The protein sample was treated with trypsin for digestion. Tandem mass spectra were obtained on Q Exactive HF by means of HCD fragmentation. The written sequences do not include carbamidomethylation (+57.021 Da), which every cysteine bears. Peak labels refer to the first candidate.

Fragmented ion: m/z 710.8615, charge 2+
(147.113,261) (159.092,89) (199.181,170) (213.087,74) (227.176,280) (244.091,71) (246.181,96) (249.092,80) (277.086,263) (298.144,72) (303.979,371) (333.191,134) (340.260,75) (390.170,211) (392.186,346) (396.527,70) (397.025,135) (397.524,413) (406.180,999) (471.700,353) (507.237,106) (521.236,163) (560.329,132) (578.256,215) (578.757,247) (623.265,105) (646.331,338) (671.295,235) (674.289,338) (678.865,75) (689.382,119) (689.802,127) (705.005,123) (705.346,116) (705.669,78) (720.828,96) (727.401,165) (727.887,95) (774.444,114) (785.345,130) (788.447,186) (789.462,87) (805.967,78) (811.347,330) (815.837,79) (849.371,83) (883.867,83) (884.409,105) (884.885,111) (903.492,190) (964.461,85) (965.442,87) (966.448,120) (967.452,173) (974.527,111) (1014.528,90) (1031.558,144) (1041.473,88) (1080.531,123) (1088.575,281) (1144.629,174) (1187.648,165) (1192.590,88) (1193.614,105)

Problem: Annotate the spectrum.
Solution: y1 +K = 147.11 | y2 +W = 333.19 | y4 +QV = 560.33 | y6 +TI = 774.44 | y7 +E = 903.49 | y8 +Q = 1031.56 | y9 +L = 1144.63 | b2 +M(ox)E = 277.09 | b3 +L = 390.17 | y8-NH3 = 1014.53 | b2-CH4SO = 213.09 | a2 = 249.09 | precursor-CH4SO(2+) = 678.87 | W immonium = 159.09

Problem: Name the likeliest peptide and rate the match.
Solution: M(ox)ELQETIQVWK (99%)